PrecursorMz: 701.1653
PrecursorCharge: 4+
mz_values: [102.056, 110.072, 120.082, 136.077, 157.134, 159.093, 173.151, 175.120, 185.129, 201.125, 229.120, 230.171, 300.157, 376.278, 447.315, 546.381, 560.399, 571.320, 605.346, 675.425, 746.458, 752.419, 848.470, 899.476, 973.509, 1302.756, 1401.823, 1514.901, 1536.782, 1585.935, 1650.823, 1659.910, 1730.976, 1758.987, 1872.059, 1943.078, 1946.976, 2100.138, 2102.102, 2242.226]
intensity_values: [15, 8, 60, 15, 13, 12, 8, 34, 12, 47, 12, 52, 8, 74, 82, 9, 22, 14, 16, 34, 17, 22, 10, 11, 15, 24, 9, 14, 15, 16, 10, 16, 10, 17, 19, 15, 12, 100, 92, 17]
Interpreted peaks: 376.278 y1 +K(+229.16) | 447.315 y2 +A | 560.399 y3 +L | 675.425 y4 +D | 746.458 y5 +A | 229.120 b2 +DI | 1659.910 b10 | 1758.987 b11 +V | 1872.059 b12 +L | 1943.078 b13 +A | 2242.226 b16 +LAD | 201.125 a2 | 157.134 int LA-CO | 185.129 int LA | 300.157 int LAD | 102.056 imm(E) | 120.082 imm(F) | 230.171 tag ion
Top hit: DIEPDK(+229.16)FK(+229.16)NNVLALADLAK(+229.16)
Conf.: near certain
Alternatives: none
Mods: a TMT 6/10/11-plex tag on K6, a TMT 6/10/11-plex tag on K8 and a TMT 6/10/11-plex tag on K19
Chemical formula: C119[13C]12H216N27[15N]3O36
Monoisotopic mass: 2800.6307 Da
Precursor mass error: +0.5 ppm
Matched intensity: 53%
Bond coverage: 10 of 18
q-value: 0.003
Precursor neutral mass: 2800.632 Da
Order not fixed by the main ion series: D1-I2, E3-N10

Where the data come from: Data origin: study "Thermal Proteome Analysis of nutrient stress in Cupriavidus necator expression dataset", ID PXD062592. The material is from Cupriavidus necator H16. Experimental condition: strain: H16; material: cells. For digestion, trypsin was used. MS/MS acquired on Q Exactive. Fragments with a clear isotope pattern were recalculated as singly charged ions.